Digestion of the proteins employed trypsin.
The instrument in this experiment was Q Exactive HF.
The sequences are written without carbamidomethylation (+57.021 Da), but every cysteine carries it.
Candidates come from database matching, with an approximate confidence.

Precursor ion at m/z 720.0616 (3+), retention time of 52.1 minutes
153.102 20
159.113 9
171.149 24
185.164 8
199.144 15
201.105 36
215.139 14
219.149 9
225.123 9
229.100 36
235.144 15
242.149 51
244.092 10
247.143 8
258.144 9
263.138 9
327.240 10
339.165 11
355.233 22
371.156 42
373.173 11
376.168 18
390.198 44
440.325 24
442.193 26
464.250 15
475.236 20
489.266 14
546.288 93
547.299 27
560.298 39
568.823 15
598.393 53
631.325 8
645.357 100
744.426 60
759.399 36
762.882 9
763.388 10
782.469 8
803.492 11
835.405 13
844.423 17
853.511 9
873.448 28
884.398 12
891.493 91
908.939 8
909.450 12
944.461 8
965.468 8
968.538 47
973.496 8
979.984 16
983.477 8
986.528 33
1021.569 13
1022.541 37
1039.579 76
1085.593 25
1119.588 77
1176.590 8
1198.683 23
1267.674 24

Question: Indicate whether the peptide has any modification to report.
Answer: Negative.

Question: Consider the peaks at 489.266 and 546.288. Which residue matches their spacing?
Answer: The gap amounts to 57.022; the matching residue is glycine (G) at residue mass 57.021.

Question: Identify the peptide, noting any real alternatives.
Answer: {"KVVISAPSADAPMFVVGVNEK": 0.90}

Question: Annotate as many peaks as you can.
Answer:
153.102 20 ?
159.113 9 ?
171.149 24 int VV-CO
185.164 8 ?
199.144 15 int VV
201.105 36 int PM-CO
215.139 14 ?
219.149 9 int FV-CO
225.123 9 ?
229.100 36 int PM
235.144 15 ?
242.149 51 ?
244.092 10 int NE
247.143 8 int FV
258.144 9 y2-H2O
263.138 9 ?
327.240 10 b3
339.165 11 ?
355.233 22 int VVGV
371.156 42 int PSAD
373.173 11 y3-NH3
376.168 18 int PMF
390.198 44 y3
440.325 24 b4
442.193 26 int PSADA
464.250 15 ?
475.236 20 int PMFV
489.266 14 y4
546.288 93 y5
547.299 27 ?
560.298 39 y10++
568.823 15 b12++
598.393 53 b6
631.325 8 int PMFVVG
645.357 100 y6
744.426 60 y7
759.399 36 ?
762.882 9 ?
763.388 10 ?
782.469 8 b8
803.492 11 ?
835.405 13 ?
844.423 17 ?
853.511 9 b9
873.448 28 ?
884.398 12 ?
891.493 91 y8
908.939 8 ?
909.450 12 ?
944.461 8 ?
965.468 8 ?
968.538 47 b10
973.496 8 ?
979.984 16 ?
983.477 8 ?
986.528 33 ?
1021.569 13 b11-H2O
1022.541 37 y9
1039.579 76 b11
1085.593 25 ?
1119.588 77 y10
1176.590 8 ?
1198.683 23 ?
1267.674 24 b13